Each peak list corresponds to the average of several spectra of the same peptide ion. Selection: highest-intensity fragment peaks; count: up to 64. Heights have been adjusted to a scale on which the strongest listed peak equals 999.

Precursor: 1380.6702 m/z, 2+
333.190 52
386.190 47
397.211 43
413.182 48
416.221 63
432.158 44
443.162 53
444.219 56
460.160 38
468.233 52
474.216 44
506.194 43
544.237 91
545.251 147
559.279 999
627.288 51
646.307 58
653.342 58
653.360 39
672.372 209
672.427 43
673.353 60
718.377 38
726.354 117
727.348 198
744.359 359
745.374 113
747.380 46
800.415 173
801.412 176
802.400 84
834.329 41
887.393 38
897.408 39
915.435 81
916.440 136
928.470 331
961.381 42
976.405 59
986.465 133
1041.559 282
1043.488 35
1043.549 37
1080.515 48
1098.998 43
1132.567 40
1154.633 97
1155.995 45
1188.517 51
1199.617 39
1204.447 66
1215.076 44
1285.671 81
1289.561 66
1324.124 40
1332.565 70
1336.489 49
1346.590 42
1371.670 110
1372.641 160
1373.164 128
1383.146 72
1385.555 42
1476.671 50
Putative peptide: LAC(+57.02)QATVGNADSTGQ(+0.98)MIIQQLPEWK
Posterior probability: 95%
Calculated mass: 2759.3259 Da
Explained intensity: 65%
Cleavages seen: 17 of 24
Stretches of unproven order: A2-A5, T6-V7, D11-S12, P22-E23, W24-K25
Interpreted peaks: y2 333.190, internal PEW 413.182, y3-H2O 444.219, internal QLPE 468.233, b5 544.237, y4 559.279, b6-H2O 627.288, y5 672.372, b7-H2O 726.354, b7-NH3 727.348, b7 744.359, b7 iso1 745.374, y6 800.415, b8 801.412, b9-H2O 897.408, b9 915.435, y7 928.470, b10 986.465, y8 1041.559, y9 1154.633, b12 1188.517, y22-H2O++ 1199.617, y10 1285.671, b13 1289.561, y24++ 1324.124, b14 1346.590, prec-H2O++ 1371.670

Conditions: Source species: Zea mays. Ion dissociation was performed by CID.